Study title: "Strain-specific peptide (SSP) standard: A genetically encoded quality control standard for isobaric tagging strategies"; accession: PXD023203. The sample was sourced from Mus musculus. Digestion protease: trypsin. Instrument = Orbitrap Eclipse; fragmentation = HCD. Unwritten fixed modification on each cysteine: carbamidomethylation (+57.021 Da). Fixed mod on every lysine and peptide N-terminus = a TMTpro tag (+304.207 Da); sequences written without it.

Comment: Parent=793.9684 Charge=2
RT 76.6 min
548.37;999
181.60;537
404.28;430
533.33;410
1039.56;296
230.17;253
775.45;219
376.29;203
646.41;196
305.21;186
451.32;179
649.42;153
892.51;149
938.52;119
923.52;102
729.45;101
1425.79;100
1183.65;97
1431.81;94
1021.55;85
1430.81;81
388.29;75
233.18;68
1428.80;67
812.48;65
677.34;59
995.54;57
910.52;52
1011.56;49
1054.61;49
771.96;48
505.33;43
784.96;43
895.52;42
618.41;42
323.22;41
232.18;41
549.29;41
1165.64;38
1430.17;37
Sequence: VEIT[+27.9949]YTPK - 90%
Error: +0.6 ppm | Share of listed intensity explained: 68% | Bond coverage: 7 of 7 | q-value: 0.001 | Protein: Isocitrate dehydrogenase [NADP] cytoplasmic (Idh1, O88844) | Residues: 152-159 | Observed mass: 1585.922 Da | Stretches of unproven order: none
Fragment assignments: 451.32 (y1); 548.37 (y2); 649.42 (y3); 812.48 (y4); 1054.61 (y6); 1183.65 (y7); 404.28 (b1); 533.33 (b2); 646.41 (b3); 775.45 (b4); 938.52 (b5); 1039.56 (b6); 923.52 (y5-H2O); 1165.64 (y7-H2O); 1021.55 (b6-H2O); 376.29 (a1); 505.33 (a2); 618.41 (a3); 910.52 (a5); 1011.56 (a6); 784.96 (p-H2O^2+); 305.21 (intact tag)